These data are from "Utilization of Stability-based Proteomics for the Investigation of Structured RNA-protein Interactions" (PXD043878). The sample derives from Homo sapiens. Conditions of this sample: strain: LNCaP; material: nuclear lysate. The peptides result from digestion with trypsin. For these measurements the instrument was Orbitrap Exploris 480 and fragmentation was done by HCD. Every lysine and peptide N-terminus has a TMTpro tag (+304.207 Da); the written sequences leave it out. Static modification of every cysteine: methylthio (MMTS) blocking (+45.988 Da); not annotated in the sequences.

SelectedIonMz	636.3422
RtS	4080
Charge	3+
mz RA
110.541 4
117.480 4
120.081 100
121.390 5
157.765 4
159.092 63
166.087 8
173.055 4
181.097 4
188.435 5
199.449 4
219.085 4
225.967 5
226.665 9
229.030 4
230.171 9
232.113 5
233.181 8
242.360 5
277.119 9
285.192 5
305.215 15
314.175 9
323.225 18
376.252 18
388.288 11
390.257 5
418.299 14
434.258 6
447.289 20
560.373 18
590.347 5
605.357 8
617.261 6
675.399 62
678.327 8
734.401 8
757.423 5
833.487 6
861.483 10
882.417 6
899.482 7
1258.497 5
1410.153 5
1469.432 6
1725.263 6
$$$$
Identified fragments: 166.087: y1 +F, 899.482: y5, 376.252: b1 +A, 447.289: b2 +A, 560.373: b3 +I, 675.399: b4 +D, 861.483: b5 +W, 277.119: y2-H2O, 833.487: a5, 173.055: int DG, 605.357: int DGK, 734.401: int DGKE, 120.081: immonium F, 159.092: immonium W, 305.215: intact tag
Proposed sequence: AAIDWFDGKEF
Est. probability: 0.99
Modified residues: only the fixed ones
Monoisotopic mass: 1906.0122 Da
Matched intensity: 64%
Backbone bonds with an ion: 7 of 10
Neutral mass: 1906.005 Da
Termini: one end was not made by the enzyme